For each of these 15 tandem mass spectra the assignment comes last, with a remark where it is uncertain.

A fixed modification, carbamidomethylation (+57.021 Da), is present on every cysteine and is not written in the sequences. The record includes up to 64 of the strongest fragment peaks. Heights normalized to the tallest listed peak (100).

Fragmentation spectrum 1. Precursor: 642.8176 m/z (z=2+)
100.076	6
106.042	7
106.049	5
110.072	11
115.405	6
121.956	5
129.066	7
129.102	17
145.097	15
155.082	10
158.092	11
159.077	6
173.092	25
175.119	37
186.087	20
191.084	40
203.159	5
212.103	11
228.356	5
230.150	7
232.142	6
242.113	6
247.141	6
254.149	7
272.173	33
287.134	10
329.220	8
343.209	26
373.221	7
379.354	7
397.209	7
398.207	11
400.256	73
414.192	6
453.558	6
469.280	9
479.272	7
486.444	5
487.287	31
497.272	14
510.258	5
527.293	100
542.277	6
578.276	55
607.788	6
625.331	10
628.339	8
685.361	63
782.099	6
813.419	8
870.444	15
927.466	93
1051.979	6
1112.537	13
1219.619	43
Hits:
- ATGQGGQGTPGTPR 0.99
Precursor error: -0.9 ppm | Share of listed intensity explained: 51% | Source protein: N-acetylglucosamine repressor (nagC6, A0ABY3Z6H9) | Taxon: Streptomyces rimosus
Labelled peaks: y1 +R at 175.119; y2 +P at 272.173; y3 +T at 373.221; y5 +PG at 527.293; y6 +T at 628.339; y7 +G at 685.361; y8 +Q at 813.419; y9 +G at 870.444; y10 +G at 927.466; y12 +GQ at 1112.537; b2 +AT at 173.092; y1-NH3 at 158.092; y5-NH3 at 510.258; y8-H2O(2+) at 398.207; b2-H2O at 155.082; b3-H2O at 212.103; a2 at 145.097; TG internal at 159.077; GQ internal at 186.087; TGQ internal at 287.134

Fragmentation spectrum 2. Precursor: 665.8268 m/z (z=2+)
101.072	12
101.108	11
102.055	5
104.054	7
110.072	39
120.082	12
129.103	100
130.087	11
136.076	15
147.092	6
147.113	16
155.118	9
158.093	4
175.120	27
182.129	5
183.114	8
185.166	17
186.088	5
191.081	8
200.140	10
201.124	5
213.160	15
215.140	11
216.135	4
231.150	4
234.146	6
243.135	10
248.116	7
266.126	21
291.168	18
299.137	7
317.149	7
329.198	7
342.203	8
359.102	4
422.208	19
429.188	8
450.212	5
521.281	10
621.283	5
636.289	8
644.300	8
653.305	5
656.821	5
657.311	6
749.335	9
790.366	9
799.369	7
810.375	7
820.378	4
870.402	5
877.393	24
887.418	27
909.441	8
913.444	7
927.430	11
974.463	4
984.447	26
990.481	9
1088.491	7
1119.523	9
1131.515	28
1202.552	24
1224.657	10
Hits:
- KAFGGAYDVMGSK 0.99
Precursor error: +0.2 ppm | Share of listed intensity explained: 50% | Source protein: Propionyl-CoA carboxylase beta chain 5 (accD2, A0ABY3Z0A5) | Taxon: Streptomyces rimosus
Labelled peaks: y1 +K at 147.113; y2 +S at 234.146; y3 +G at 291.168; y4 +M at 422.208; y5 +V at 521.281; y7 +YD at 799.369; y8 +A at 870.402; y9 +G at 927.430; y10 +G at 984.447; y11 +F at 1131.515; y12 +A at 1202.552; b2 +KA at 200.140; b8 at 810.375; b9 +V at 909.441; y1-H2O at 129.103; y1-NH3 at 130.087; y2-H2O at 216.135; b2-H2O at 182.129; b2-NH3 at 183.114; b3-H2O at 329.198; a1 at 101.108; precursor-H2O(2+) at 656.821; precursor-NH3(2+) at 657.311; GGA internal at 186.088; imm(M) at 104.054; imm(F) at 120.082; imm(Y) at 136.076

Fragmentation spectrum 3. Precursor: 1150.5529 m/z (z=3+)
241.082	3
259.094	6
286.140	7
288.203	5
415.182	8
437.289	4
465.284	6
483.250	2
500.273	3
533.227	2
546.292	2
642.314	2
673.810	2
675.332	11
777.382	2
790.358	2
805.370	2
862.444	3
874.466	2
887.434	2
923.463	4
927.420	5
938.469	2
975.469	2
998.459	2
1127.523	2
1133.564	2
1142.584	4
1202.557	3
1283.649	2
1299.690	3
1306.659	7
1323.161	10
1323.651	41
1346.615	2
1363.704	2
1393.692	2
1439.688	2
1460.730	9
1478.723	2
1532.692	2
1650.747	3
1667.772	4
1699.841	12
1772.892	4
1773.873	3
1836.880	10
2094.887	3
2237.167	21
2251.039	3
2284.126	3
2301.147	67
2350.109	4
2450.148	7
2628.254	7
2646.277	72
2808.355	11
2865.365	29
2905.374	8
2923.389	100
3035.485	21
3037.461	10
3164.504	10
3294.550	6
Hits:
- GVEELGGYPVVVRPSFTMGGAGSGFAHDEEELR 0.99
Precursor error: +0.3 ppm | Share of listed intensity explained: 27% | Source protein: Carbamoyl phosphate synthase large chain (carB, A0ABY3ZFN0) | Taxon: Streptomyces rimosus
Labelled peaks: y2 +LR at 288.203; y4 +EE at 546.292; y5 +E at 675.332; y6 +D at 790.358; y7 +H at 927.420; y8 +A at 998.459; y10 +GF at 1202.557; y12 +GS at 1346.615; y12(2+) at 673.810; y20 at 2094.887; y21 +R at 2251.039; y22 +V at 2350.109; y25(2+) +PVV at 1323.161; y26 +Y at 2808.355; y27 +G at 2865.365; y29 +LG at 3035.485; y30 +E at 3164.504; b3 +GVE at 286.140; b4 +E at 415.182; b7 +LGG at 642.314; b8 +Y at 805.370; y9-H2O at 1127.523; y25-NH3 at 2628.254; y28-NH3 at 2905.374; a8 at 777.382

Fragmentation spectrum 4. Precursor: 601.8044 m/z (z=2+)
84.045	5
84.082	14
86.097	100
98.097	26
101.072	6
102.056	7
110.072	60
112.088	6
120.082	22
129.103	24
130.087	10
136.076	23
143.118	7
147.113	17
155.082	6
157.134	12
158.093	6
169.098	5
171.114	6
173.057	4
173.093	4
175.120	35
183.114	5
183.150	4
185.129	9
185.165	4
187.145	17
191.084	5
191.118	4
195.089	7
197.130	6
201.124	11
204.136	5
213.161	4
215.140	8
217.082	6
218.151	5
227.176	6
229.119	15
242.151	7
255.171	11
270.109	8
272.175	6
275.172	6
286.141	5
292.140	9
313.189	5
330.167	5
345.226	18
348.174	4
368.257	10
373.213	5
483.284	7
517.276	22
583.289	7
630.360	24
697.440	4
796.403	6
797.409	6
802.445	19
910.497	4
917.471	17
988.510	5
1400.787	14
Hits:
- GDLDTALGDGLR 0.99
Precursor error: +0.3 ppm | Share of listed intensity explained: 36% | Source protein: DUF6286 domain-containing protein (SRIMR7_31915, A0ABY3Z8Y6) | Taxon: Streptomyces rimosus
Labelled peaks: y1 +R at 175.120; y3 +GL at 345.226; y5 +GD at 517.276; y6 +L at 630.360; y8 +TA at 802.445; y9 +D at 917.471; b2 +GD at 173.057; b3 +L at 286.141; y1-NH3 at 158.093; ALG internal at 242.151; LDT internal at 330.167; imm(L/I) at 86.097; imm(R-NH3) at 112.088

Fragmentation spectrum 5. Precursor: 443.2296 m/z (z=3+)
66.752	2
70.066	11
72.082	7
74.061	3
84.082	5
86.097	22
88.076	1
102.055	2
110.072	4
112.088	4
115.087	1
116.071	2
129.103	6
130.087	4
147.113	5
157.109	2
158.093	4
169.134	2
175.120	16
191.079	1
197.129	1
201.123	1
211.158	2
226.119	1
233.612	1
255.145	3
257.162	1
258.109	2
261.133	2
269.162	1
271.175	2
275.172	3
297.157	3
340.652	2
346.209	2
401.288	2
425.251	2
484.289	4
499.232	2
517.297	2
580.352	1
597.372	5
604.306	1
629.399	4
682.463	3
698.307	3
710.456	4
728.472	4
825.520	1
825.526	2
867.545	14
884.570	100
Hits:
- HRDGMTLGEALK 0.90
Precursor error: -3.3 ppm | Share of listed intensity explained: 22% | Source protein: Proteasome subunit alpha (prcA, A0ABY3ZA89) | Taxon: Streptomyces rimosus
Labelled peaks: y1 +K at 147.113; y1(2+) at 74.061; y5 at 517.297; b4(2+) at 233.612; b6 +MT at 698.307; b9(2+) +LGE at 499.232; y1-H2O at 129.103; y1-NH3 at 130.087; b6-H2O(2+) at 340.652; imm(K-NH3) at 84.082; imm(L/I) at 86.097; imm(E) at 102.055; imm(H) at 110.072; imm(R-NH3) at 112.088

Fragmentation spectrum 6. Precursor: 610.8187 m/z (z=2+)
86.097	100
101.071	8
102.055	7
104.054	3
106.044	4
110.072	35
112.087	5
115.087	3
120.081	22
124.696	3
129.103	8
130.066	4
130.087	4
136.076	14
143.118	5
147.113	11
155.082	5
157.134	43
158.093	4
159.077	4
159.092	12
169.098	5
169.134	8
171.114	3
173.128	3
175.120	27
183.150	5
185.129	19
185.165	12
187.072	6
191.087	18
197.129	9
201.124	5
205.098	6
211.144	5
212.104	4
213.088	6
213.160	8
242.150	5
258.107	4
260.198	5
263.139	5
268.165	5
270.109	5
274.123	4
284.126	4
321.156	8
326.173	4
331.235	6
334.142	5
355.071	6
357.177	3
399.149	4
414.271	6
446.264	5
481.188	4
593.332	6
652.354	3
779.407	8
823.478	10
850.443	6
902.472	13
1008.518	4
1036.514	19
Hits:
- ALGEAWFDALK 0.99
Precursor error: -0.7 ppm | Share of listed intensity explained: 51% | Source protein: Linear gramicidin synthase subunit B (lgrB7, A0ABY3Z138) | Taxon: Streptomyces rimosus
Labelled peaks: y1 +K at 147.113; y2 +L at 260.198; y3 +A at 331.235; y4 +D at 446.264; y5 +F at 593.332; y6 +W at 779.407; y7 +A at 850.443; y9 +GE at 1036.514; b2 +AL at 185.129; b3 +G at 242.150; y1-H2O at 129.103; y1-NH3 at 130.087; a2 at 157.134; LG-CO internal at 143.118; GE-CO internal at 159.077; LG internal at 171.114; GE internal at 187.072; GEA internal at 258.107; FDA internal at 334.142; imm(L/I) at 86.097; imm(E) at 102.055; imm(F) at 120.081; imm(W) at 159.092

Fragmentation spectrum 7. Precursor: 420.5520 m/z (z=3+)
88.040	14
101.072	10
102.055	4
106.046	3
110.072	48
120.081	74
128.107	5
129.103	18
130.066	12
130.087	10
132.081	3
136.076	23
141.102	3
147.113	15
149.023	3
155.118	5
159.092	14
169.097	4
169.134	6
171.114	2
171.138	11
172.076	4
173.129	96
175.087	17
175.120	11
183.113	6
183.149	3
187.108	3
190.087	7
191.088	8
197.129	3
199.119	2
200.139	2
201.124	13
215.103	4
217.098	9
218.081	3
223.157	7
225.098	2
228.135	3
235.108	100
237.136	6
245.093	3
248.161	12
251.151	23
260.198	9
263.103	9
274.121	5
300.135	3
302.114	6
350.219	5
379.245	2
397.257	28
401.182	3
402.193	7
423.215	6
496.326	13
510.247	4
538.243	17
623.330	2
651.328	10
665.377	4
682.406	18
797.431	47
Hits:
- DFTVDWVHLK 0.99
Precursor error: -0.4 ppm | Share of listed intensity explained: 75% | Source protein: Pup--protein ligase (pafA, A0ABY3Z9S6) | Taxon: Streptomyces rimosus
Labelled peaks: y1 +K at 147.113; y2 +L at 260.198; y3 +H at 397.257; y4 +V at 496.326; y5 +W at 682.406; y6 +D at 797.431; b2 +DF at 263.103; y1-H2O at 129.103; y1-NH3 at 130.087; y3-H2O at 379.245; y5-NH3 at 665.377; b2-H2O at 245.093; a1 at 88.040; a2 at 235.108; TV-CO internal at 173.129; TV-H2O internal at 183.113; VD-CO internal at 187.108; TV internal at 201.124; VD internal at 215.103; HL-CO internal at 223.157; VH internal at 237.136; HL internal at 251.151; DW-CO internal at 274.121; DW internal at 302.114; VHL internal at 350.219; VDW internal at 401.182; WVH internal at 423.215; DWVH internal at 538.243; imm(H) at 110.072; imm(F) at 120.081; imm(W) at 159.092

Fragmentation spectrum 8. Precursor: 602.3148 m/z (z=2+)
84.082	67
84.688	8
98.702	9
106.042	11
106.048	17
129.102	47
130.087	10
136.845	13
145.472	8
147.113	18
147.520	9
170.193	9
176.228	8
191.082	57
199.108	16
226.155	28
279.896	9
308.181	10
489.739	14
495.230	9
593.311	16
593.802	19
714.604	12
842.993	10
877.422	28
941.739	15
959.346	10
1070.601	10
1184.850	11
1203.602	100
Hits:
- KPTPTGSESTAK 0.90
Precursor error: +0.6 ppm | Share of listed intensity explained: 41% | Source protein: Cytochrome c biogenesis protein CcsB (ccsB, A0ABY3Z3D2) | Taxon: Streptomyces rimosus
Labelled peaks: y1 +K at 147.113; y9 at 877.422; y10(2+) +T at 489.739; b2 +KP at 226.155; y1-H2O at 129.102; y1-NH3 at 130.087; precursor-H2O(2+) at 593.311; precursor-NH3(2+) at 593.802; imm(K-NH3) at 84.082

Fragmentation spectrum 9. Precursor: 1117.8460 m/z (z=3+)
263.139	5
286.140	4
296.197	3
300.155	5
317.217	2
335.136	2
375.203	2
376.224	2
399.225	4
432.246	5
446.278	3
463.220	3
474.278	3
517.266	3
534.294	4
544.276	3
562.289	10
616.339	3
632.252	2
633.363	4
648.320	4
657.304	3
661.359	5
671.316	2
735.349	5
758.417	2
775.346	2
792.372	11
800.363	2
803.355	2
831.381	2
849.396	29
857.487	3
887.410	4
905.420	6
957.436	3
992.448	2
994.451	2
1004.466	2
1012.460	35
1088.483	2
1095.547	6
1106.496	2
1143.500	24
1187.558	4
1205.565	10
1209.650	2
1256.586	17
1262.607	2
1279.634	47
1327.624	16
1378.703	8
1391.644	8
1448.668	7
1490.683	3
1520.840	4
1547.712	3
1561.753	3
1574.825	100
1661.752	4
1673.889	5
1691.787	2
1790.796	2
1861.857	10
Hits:
- GIGFVDCGVSGGVWGLENGYALMYGGSSEDVAK 0.99
Precursor error: -1.9 ppm | Share of listed intensity explained: 49% | Source protein: 6-phosphogluconate dehydrogenase, decarboxylating (gnd, A0ABY3Z2N1) | Taxon: Streptomyces rimosus
Labelled peaks: y3 +VAK at 317.217; y4 +D at 432.246; y6 +SE at 648.320; y7 +S at 735.349; y8 +G at 792.372; y9 +G at 849.396; y10 +Y at 1012.460; y11 +M at 1143.500; y12 +L at 1256.586; y13 +A at 1327.624; y14 +Y at 1490.683; y15 +G at 1547.712; y16 +N at 1661.752; y16(2+) at 831.381; y17 +E at 1790.796; b4 at 375.203; b9 at 905.420; b10 +S at 992.448; b12 +GG at 1106.496; b13 +V at 1205.565; b14 +W at 1391.644; b15 +G at 1448.668; b16 +L at 1561.753; b19 +ENG at 1861.857; y8-NH3 at 775.346; y10-H2O at 994.451; b9-H2O at 887.410; b12-H2O at 1088.483; b13-H2O at 1187.558; DVA internal at 286.140; GLE internal at 300.155; NGY internal at 335.136

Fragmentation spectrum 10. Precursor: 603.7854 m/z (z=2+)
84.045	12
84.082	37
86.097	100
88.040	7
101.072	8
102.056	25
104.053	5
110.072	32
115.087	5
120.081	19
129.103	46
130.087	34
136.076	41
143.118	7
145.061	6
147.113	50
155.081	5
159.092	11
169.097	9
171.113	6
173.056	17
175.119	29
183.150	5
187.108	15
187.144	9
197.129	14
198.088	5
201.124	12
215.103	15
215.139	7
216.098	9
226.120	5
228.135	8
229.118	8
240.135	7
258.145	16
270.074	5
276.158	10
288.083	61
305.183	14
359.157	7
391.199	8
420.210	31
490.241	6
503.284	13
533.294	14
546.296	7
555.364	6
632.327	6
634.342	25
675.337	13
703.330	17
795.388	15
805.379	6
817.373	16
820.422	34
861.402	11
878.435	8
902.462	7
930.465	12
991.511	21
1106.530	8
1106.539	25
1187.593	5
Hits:
- SGEKSYSYTGK 0.90
Precursor error: -0.2 ppm | Share of listed intensity explained: 27% | Source protein: UPF0182 protein SRIMR7_13485 (SRIMR7_13485, A0ABY3YYN7) | Taxon: Streptomyces rimosus
Labelled peaks: y1 +K at 147.113; y3 +TG at 305.183; y7 at 805.379; b2 +SG at 145.061; y1-H2O at 129.103; y1-NH3 at 130.087; y2-NH3 at 187.108; imm(E-H2O) at 84.045; imm(K-NH3) at 84.082; imm(E) at 102.056; imm(Y) at 136.076

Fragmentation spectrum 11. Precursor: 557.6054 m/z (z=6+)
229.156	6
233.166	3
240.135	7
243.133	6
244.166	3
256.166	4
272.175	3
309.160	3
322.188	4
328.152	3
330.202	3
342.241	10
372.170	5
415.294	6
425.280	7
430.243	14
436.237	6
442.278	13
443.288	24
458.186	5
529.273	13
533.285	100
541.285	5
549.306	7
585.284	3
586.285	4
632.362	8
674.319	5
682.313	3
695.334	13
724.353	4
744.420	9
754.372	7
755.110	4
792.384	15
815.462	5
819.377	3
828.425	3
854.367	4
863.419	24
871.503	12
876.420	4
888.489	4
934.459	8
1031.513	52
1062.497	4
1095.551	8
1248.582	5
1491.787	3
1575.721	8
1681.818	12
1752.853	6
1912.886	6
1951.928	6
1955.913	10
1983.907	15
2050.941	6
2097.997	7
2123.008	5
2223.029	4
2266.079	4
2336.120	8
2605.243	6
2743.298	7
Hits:
- AAALAEAHGLEVSAHCAPHAHAHPAACVPNFR 0.90
Precursor error: -0.1 ppm | Share of listed intensity explained: 44% | Source protein: Mandelate racemase (mdlA, A0ABY3YWK1) | Taxon: Streptomyces rimosus
Labelled peaks: y2 +FR at 322.188; y3 +N at 436.237; y4 +P at 533.285; y5 +V at 632.362; y7 +AC at 863.419; y8 +A at 934.459; y9 +P at 1031.513; y13(2+) at 724.353; y15 +PH at 1681.818; y16 +A at 1752.853; y17 +C at 1912.886; y25 at 2743.298; b18(3+) at 586.285; PAA internal at 240.135; LE internal at 243.133; AAL internal at 256.166

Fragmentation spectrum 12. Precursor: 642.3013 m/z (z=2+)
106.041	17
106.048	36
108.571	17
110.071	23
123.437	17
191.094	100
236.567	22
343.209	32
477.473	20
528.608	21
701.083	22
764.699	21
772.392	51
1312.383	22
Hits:
- TEGSHSDVQPAR 0.60
Labelled peaks: y3 +PAR at 343.209; y7 at 772.392; imm(H) at 110.071

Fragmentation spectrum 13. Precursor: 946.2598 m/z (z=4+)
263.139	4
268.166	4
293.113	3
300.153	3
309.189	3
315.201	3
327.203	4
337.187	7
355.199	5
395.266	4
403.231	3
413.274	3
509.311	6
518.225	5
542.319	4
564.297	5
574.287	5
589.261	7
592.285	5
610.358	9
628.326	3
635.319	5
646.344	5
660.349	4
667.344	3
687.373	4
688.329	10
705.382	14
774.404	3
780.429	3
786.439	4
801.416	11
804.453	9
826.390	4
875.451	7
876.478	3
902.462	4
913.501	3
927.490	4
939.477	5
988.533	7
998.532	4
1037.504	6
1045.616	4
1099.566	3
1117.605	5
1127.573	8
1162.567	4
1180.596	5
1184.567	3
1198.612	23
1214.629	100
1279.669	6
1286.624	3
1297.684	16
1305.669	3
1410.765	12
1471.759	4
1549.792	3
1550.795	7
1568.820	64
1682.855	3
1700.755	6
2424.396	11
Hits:
- VYESLLVPGLLQTPGYAEAVIPGTVPELTQEQLEK 0.90
Precursor error: +0.6 ppm | Share of listed intensity explained: 57% | Source protein: Helix-turn-helix domain protein (SRIMR7_23130, A0ABY3Z6C7) | Taxon: Streptomyces rimosus
Labelled peaks: y5 at 646.344; y6 +Q at 774.404; y7 +T at 875.451; y8 +L at 988.533; y10 +PE at 1214.629; y13 +GTV at 1471.759; y14 +P at 1568.820; b2 +VY at 263.139; b6 at 705.382; b7 +V at 804.453; y5-H2O at 628.326; y9-H2O at 1099.566; y14-H2O at 1550.795; y21-H2O(2+) at 1127.573; b5-H2O at 574.287; b6-H2O at 687.373; b7-H2O at 786.439; PGL internal at 268.166; YE internal at 293.113; PGTV internal at 355.199; SLLV internal at 413.274; PGLLQ internal at 509.311; PGYAE internal at 518.225; PGYAEA internal at 589.261; PGLLQT internal at 610.358

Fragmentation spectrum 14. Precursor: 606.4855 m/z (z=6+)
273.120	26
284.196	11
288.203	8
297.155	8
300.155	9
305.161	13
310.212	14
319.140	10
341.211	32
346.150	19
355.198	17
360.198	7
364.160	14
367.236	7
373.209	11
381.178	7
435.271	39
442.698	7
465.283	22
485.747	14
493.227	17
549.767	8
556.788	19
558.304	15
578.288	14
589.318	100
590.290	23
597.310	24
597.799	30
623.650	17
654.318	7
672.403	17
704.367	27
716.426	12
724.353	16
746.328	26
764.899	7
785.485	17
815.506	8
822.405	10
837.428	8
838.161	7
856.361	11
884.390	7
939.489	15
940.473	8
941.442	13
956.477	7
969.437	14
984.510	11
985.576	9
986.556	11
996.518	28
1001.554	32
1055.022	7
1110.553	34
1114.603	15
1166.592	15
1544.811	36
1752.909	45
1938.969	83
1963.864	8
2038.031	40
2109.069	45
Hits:
- AVITLADGSVIEDQLAVADAHPAGARPFDRPAYAR 0.60
Labelled peaks: y14 at 1544.811; y16 +AH at 1752.909; y18 +AD at 1938.969; y19 +V at 2038.031; y20 +A at 2109.069; y20(2+) at 1055.022; y23(3+) +DQL at 822.405; b3 +AVI at 284.196; y22-H2O(2+) at 1166.592; b4-H2O at 367.236; PAGA internal at 297.155; LAD internal at 300.155

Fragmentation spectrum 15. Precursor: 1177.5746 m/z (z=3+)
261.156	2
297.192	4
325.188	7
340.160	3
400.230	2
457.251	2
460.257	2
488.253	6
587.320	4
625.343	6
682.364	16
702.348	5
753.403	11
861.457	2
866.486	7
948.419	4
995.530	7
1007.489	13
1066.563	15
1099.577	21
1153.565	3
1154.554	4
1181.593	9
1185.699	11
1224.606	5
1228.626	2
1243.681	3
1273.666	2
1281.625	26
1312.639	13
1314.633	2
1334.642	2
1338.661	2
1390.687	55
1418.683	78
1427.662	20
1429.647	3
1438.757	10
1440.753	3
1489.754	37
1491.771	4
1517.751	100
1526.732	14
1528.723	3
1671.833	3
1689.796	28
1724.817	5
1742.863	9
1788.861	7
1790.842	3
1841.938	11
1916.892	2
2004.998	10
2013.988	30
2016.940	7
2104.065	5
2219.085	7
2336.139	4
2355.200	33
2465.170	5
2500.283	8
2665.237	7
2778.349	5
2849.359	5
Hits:
- LGGPPGRPEYEAGHVPGAVYVDMDAELAGPAGPAGR 0.99
Precursor error: -0.8 ppm | Share of listed intensity explained: 80% | Source protein: 3-mercaptopyruvate sulfurtransferase (sseA, A0ABY3YWZ4) | Taxon: Streptomyces rimosus
Labelled peaks: y4 at 400.230; y5 +G at 457.251; y7 +PA at 625.343; y8 +G at 682.364; y9 +A at 753.403; y10 +L at 866.486; y11 +E at 995.530; y12 +A at 1066.563; y13 +D at 1181.593; y14 +M at 1312.639; y15 +D at 1427.662; y16 +V at 1526.732; y17 +Y at 1689.796; y18 +V at 1788.861; y21 +PGA at 2013.988; y21(2+) at 1007.489; b4 at 325.188; b9 at 861.457; b11 +YE at 1153.565; b12 +A at 1224.606; b13 +G at 1281.625; b14 +H at 1418.683; b15 +V at 1517.751; b17 +PG at 1671.833; b18 +A at 1742.863; b19 +V at 1841.938; b20 +Y at 2004.998; b21 +V at 2104.065; b22 +D at 2219.085; b24 +MD at 2465.170; b26 +AE at 2665.237; b28 +LA at 2849.359; b31-H2O(2+) at 1528.723; a4 at 297.192; a14 at 1390.687; a15 at 1489.754; PGAVY internal at 488.253; PGAVYV internal at 587.320

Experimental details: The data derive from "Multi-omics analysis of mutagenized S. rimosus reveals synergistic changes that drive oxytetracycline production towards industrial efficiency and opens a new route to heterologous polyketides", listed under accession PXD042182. Material from Streptomyces rimosus subsp. rimosus was analysed. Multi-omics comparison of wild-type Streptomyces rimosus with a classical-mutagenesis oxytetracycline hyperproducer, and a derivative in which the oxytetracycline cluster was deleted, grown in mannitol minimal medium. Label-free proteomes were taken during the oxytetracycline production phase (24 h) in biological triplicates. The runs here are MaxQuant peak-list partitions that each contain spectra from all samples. Protein digestion was performed with trypsin. MS instrument: Q Exactive HF. Multiply charged fragments may be listed at their singly charged m/z, since the data were charge-deconvoluted.